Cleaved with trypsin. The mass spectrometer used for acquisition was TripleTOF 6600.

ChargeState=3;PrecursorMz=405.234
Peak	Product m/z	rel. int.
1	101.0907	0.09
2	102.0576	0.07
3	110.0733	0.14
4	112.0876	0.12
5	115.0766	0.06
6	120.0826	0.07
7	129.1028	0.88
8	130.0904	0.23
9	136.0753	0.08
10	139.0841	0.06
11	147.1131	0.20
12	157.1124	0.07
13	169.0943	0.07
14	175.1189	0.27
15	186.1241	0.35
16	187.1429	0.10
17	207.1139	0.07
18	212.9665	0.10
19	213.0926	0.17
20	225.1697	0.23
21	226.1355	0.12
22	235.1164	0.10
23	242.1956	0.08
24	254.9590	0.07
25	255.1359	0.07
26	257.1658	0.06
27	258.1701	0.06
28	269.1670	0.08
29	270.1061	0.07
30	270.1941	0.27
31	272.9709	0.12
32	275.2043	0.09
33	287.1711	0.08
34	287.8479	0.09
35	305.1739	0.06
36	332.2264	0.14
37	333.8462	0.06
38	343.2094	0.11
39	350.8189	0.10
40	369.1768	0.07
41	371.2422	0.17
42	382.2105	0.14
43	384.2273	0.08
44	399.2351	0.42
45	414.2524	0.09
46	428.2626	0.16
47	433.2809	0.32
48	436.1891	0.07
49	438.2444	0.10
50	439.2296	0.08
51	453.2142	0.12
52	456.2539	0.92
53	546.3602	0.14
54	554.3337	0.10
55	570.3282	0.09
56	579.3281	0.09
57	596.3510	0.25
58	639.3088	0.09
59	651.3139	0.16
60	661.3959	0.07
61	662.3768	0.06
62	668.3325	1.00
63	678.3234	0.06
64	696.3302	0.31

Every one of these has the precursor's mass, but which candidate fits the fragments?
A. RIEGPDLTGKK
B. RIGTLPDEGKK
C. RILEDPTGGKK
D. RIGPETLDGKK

A fits best. Counting the matched b and y ions gives 10 for A, 5 for B, 4 for C and 6 for D.

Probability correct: 99%
Matched peaks: imm. R-NH3 (112.09), y1-H2O+ (129.10), y1+ (147.11), internal GK (186.12), a2+ (242.20), internal GPD (270.11), b2+ (270.19), y2+ (275.20), internal TGK (287.17), y3+ (332.23), a3+ (371.24), b3-NH3+ (382.21), b3+ (399.24), a4+ (428.26), y4+ (433.28), b4-H2O+ (438.24), b4-NH3+ (439.23), b4+ (456.25), y5+ (546.36), b6-NH3+ (651.31), y6+ (661.40), b6+ (668.33)